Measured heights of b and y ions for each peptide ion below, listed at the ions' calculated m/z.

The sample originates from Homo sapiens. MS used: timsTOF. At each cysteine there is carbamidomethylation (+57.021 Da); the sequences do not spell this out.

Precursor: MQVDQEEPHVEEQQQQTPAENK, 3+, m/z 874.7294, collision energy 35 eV
260.11 27 (b2)
261.16 37 (y2)
359.17 37 (b3)
461.24 30 (y4)
474.20 40 (b4)
522.26 46 (y9 2+)
547.73 40 (b9 2+)
558.29 65 (y5)
586.29 33 (y10 2+)
597.27 54 (b10 2+)
602.26 44 (b5)
650.81 28 (y11 2+)
659.34 57 (y6)
661.79 44 (b11 2+)
715.33 51 (y12 2+)
726.31 32 (b12 2+)
731.30 68 (b6)
787.39 36 (y7)
854.37 40 (b14 2+)
860.35 36 (b7)
881.92 56 (y15 2+)
915.45 21 (y8)
918.40 24 (b15 2+)
946.44 46 (y16 2+)
982.43 30 (b16 2+)
1010.96 10 (y17 2+)
1032.95 28 (b17 2+)
1043.51 32 (y9)
1074.99 37 (y18 2+)
1116.99 25 (b19 2+)
1132.51 36 (y19 2+)
1181.52 13 (b20 2+)
1182.04 100 (y20 2+)
1246.07 61 (y21 2+)
1300.61 22 (y11)

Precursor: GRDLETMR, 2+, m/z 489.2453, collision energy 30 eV
306.16 18 (y2)
329.16 24 (b3)
407.21 26 (y3)
442.24 18 (b4)
536.25 25 (y4)
571.28 32 (b5)
649.33 100 (y5)
672.33 16 (b6)
764.36 33 (y6)
803.37 20 (b7)

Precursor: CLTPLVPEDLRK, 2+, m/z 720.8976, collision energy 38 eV
274.12 25 (b2)
375.17 39 (b3)
416.30 65 (y3)
472.22 19 (b4)
531.32 28 (y4)
585.31 46 (b5)
684.37 26 (b6)
757.42 100 (y6)
856.49 22 (y7)
969.57 21 (y8)
1066.63 45 (y9)
1167.67 4 (y10)

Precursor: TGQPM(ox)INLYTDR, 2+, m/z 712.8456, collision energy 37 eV
287.14 100 (b3)
391.19 40 (y3)
531.22 99 (b5)
554.26 50 (y4)
781.38 74 (y6)
894.47 87 (y7)
1041.50 35 (y8)
1138.56 30 (y9)

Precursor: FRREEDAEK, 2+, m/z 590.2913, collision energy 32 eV
347.19 38 (y3)
460.28 43 (b3)
462.22 68 (y4)
589.32 64 (b4)
591.26 100 (y5)
718.36 61 (b5)
720.30 14 (y6)
904.43 47 (b7)

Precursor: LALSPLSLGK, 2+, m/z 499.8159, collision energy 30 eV
298.21 33 (b3)
385.24 51 (b4)
404.25 25 (y4)
482.30 24 (b5)
517.33 33 (y5)
614.39 66 (y6)
682.41 8 (b7)
701.42 32 (y7)
814.50 100 (y8)
885.54 30 (y9)

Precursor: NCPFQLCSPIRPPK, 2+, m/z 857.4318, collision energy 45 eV
275.08 100 (b2)
341.22 73 (y3)
497.32 80 (y4)
647.26 12 (b5)
707.46 99 (y6)
760.34 26 (b6)
794.49 26 (y7)
954.52 74 (y8)
1007.41 85 (b8)
1067.60 42 (y9)
1195.66 34 (y10)

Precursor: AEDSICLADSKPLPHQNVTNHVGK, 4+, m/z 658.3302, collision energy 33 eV
316.11 35 (b3)
403.15 35 (b4)
615.82 45 (y11 2+)
672.36 56 (y12 2+)
676.26 18 (b6)
720.89 100 (y13 2+)
749.37 4 (b14 2+)
754.42 18 (y7)
828.45 37 (y15 2+)
868.46 29 (y8)
921.48 19 (y17 2+)
978.03 31 (y18 2+)
996.52 30 (y9)
1058.04 25 (y19 2+)
1096.03 37 (b20 2+)
1133.58 11 (y10)
1230.63 17 (y11)
1440.77 5 (y13)

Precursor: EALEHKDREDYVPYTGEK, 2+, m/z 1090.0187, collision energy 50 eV
434.22 100 (y4)
694.34 65 (y6)
793.41 89 (y7)
956.47 15 (y8)
1223.57 45 (b10)